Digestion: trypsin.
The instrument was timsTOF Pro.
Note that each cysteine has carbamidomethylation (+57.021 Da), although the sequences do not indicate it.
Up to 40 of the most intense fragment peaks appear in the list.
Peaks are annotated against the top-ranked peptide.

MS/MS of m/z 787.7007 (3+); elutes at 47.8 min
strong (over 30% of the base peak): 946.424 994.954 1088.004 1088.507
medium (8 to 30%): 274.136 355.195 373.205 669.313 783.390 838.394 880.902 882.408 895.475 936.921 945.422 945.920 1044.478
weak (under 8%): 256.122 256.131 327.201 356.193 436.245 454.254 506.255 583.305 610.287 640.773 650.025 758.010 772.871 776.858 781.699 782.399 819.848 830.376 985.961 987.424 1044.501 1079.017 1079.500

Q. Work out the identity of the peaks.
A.
506.255	y5
669.313	y6
782.399	y7
895.475	y8
772.871	y13²⁺
830.376	y14²⁺
880.902	y15²⁺
945.422	y16²⁺
994.954	y17²⁺
1044.501	y18²⁺
1088.004	y19²⁺
274.136	b3
373.205	b4
936.921	y16-NH3²⁺
985.961	y17-H2O²⁺
1079.017	y19-H2O²⁺
1079.500	y19-NH3²⁺
256.131	b3-H2O
355.195	b4-H2O
454.254	b5-H2O
583.305	b6-H2O
781.699	parent-H2O³⁺
945.920	y16²⁺ 13C
946.424	y16²⁺ 13C2
1088.507	y19²⁺ 13C

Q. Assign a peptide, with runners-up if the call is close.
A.
1) SVSVVETDYDHYALLYSQGSK (prob. 99%)

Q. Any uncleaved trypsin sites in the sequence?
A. Missed sites: 0.

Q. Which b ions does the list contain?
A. b3 and b4.

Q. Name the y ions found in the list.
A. y5, y6, y7, y8, y13, y14, y15, y16, y17, y18 and y19.

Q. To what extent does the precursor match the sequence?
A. The theoretical m/z is 787.7130, which gives an error of -15.6 ppm.